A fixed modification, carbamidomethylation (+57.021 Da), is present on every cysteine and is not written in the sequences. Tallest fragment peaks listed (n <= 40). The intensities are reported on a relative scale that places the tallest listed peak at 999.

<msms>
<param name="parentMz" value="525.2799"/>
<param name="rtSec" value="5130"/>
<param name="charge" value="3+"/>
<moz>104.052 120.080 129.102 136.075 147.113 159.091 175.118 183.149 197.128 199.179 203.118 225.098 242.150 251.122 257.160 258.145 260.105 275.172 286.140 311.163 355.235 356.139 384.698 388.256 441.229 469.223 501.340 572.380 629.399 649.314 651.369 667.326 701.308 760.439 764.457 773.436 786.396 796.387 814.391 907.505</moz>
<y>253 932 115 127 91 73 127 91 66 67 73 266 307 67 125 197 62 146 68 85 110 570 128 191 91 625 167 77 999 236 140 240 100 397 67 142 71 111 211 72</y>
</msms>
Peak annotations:
147.113 y1
275.172 y2
388.256 y3
501.340 y4
572.380 y5
629.399 y6
760.439 y7
907.505 y8
225.098 b2
356.139 b3
469.223 b4
667.326 b6
814.391 b7
129.102 y1-18
257.160 y2-18
258.145 y2-17
649.314 b6-18
796.387 b7-18
441.229 a4
786.396 a7
242.150 LQ internal
260.105 MGA internal
355.235 LLQ internal
104.052 M immonium
120.080 F immonium
Putative IDs: {"SHMLPTFMGALLQK": "firm, 99%"}
PTMs: none | Calculated mass: 1572.8156 Da | Explained intensity: 82% | Bond coverage: 11 of 13 | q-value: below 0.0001 | From protein: Bacterial alpha-2-macroglobulin MG10 domain-containing protein (TGME49_215910, A0A125YHY7) | Protein positions: 2786-2799 | Order not fixed by the main ion series: S1-H2, P5-T6

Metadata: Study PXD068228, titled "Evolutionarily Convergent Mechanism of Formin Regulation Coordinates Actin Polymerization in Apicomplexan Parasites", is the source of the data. Species sampled: Toxoplasma gondii ME49. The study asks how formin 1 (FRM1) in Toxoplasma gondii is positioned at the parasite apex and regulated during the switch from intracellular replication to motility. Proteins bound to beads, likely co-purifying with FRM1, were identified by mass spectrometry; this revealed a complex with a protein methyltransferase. The enzyme used for digestion was trypsin. Instrument used: Orbitrap Eclipse.